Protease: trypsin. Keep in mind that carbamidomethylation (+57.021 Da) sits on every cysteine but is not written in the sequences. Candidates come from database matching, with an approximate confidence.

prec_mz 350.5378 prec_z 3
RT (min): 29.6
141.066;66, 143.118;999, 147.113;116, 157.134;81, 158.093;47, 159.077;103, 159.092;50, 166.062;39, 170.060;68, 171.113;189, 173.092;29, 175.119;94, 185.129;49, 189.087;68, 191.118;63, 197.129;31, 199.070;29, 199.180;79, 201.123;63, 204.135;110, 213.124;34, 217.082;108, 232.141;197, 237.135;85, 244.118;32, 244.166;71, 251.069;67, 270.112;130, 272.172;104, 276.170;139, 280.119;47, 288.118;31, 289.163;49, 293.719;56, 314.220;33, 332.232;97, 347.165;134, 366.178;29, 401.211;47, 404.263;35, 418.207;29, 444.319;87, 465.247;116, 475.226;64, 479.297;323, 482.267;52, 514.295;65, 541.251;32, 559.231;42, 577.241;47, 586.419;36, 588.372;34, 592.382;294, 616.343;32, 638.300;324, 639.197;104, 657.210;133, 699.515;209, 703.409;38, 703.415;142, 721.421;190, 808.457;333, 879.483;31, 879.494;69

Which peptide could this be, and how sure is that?
AVASEIFKGK (near certain, 99%)

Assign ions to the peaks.
147.113 → y(1)
204.135 → y(2)
332.232 → y(3)
479.297 → y(4)
592.382 → y(5)
721.421 → y(6)
808.457 → y(7)
879.494 → y(8)
171.113 → b(2)
314.220 → y(3)-H2O
703.415 → y(6)-H2O
143.118 → a(2)
141.066 → AS-H2O internal
159.077 → AS internal
189.087 → SE-CO internal
199.070 → SE-H2O internal
217.082 → SE internal
276.170 → FK internal
288.118 → ASE internal
Probably mixed in: VHIDIGADGR (3+), giving y(1) 175.119, y(2) 232.141, b(2) 237.135, y(3) 347.165, y(4) 418.207, b(4) 465.247, y(5) 475.226